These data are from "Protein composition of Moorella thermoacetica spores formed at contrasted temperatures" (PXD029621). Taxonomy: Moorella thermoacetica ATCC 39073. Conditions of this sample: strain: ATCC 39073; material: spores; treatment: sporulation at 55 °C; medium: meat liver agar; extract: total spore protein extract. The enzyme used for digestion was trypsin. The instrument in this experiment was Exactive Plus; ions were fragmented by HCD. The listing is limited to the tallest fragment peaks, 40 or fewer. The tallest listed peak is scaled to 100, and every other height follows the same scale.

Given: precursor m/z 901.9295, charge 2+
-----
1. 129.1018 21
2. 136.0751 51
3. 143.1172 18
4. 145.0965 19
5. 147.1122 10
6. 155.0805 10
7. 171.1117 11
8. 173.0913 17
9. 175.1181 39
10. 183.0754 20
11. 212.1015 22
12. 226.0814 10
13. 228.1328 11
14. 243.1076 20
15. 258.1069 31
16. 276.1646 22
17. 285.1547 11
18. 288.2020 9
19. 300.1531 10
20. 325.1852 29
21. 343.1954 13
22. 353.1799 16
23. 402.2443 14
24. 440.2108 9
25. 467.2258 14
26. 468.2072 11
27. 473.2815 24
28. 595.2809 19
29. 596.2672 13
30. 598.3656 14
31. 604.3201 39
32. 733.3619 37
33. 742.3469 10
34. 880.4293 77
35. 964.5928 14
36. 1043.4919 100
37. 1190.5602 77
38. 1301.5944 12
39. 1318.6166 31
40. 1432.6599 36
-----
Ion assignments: y1 (175.1181); y2 (288.2020); y3 (402.2443); y4 (473.2815); y5 (604.3201); y6 (733.3619); y7 (880.4293); y8 (1043.4919); y9 (1190.5602); y10 (1318.6166); y11 (1432.6599); b3 (258.1069); y10-NH3 (1301.5944); b2-H2O (183.0754); b4-H2O (353.1799); b5-H2O (467.2258); b5-NH3 (468.2072); b6-H2O (595.2809); b6-NH3 (596.2672); b7-H2O (742.3469); a2 (173.0913); internal-GL-CO (143.1172); internal-GL (171.1117); internal-LN (228.1328); internal-NQ (243.1076); internal-GLN (285.1547); immonium Y (136.0751)
Peptide candidates: {"EAGLNQFYFEMANIR": 0.99}
Chemical formula: C81H119N21O24S; Precursor mass error: -0.7 ppm; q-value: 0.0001; Precursor neutral mass: 1801.844 Da; Stretches of unproven order: E1-G3